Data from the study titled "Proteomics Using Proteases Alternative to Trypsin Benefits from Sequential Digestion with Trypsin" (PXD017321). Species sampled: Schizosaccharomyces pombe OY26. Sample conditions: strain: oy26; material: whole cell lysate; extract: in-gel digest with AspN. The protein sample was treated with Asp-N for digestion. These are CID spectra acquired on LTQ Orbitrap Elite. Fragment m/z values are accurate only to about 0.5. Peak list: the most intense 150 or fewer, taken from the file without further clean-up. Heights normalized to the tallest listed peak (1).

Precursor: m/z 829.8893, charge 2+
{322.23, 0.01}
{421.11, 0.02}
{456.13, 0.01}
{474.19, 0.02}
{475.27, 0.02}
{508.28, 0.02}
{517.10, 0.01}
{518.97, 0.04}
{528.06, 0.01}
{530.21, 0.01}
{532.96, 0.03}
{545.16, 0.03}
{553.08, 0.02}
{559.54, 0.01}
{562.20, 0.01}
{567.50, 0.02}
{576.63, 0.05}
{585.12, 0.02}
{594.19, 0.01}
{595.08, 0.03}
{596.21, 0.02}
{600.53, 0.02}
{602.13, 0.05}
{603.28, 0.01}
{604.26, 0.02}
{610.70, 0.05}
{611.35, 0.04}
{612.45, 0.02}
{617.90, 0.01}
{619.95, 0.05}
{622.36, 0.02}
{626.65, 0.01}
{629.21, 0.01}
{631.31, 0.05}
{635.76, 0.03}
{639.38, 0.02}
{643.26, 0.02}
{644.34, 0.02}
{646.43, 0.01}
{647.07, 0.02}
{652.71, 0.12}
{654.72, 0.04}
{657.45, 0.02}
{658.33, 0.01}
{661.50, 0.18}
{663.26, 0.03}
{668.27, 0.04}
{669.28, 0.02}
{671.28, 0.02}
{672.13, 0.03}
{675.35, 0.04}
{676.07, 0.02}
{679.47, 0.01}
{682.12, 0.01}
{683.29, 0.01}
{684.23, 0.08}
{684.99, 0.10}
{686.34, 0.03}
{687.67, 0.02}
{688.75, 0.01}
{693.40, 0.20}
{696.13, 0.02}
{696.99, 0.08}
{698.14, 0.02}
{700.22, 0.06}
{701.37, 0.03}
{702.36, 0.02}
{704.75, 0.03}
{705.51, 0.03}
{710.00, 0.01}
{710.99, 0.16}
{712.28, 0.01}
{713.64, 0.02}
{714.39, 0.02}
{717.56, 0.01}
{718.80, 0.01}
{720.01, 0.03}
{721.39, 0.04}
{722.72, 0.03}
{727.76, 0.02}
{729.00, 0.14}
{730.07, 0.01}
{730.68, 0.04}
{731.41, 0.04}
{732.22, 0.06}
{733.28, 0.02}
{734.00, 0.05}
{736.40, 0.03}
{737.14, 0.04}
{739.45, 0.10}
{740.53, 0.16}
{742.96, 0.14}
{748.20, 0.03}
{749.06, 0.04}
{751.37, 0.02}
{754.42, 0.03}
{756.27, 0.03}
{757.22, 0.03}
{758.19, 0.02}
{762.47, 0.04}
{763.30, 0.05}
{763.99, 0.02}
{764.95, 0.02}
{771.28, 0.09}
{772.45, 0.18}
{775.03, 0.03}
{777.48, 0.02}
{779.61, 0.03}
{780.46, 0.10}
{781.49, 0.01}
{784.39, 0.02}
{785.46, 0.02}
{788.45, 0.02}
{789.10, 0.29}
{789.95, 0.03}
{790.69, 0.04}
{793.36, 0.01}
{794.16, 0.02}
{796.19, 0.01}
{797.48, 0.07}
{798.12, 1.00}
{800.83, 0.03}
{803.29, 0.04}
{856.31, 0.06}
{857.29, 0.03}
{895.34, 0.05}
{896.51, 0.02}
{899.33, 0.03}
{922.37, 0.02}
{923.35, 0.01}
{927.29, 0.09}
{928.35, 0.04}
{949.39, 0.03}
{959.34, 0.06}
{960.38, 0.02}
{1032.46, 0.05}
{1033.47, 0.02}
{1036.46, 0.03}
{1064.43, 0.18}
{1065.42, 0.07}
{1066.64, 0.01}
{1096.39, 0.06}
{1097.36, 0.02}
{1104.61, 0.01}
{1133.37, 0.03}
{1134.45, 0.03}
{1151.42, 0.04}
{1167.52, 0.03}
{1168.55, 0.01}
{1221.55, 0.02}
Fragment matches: y4 = 421.11; y5 +S = 508.28; y6 +S = 595.08; y7 +H = 732.22; y8 +A = 803.29; y9 +R = 959.34; y10 +H = 1096.39; y11 +A = 1167.52; y15^2 = 772.45; b7 = 700.22; b8 +R = 856.31; b9 +A = 927.29; b10 +H = 1064.43; b11 +S = 1151.42; b13^2 +SM[+15.9949] = 693.40; b14^2 +V = 742.96; b15^2 +G = 771.28; b6-H2O = 545.16; b11-H2O = 1133.37; b7+i = 701.37; y7+i = 733.28; b8+i = 857.29; b9+i = 928.35; y9+i = 960.38; b10+i = 1065.42; y10+i = 1097.36; y11+i = 1168.55
Top hit: DAFGTAHRAHSSM[+15.9949]VGV, 99%
Mass error: +0.6 ppm; Explained intensity: 24%; Taxon: Schizosaccharomyces pombe; Measured neutral mass: 1657.764 Da; Residues whose order the peaks leave open: A2-T5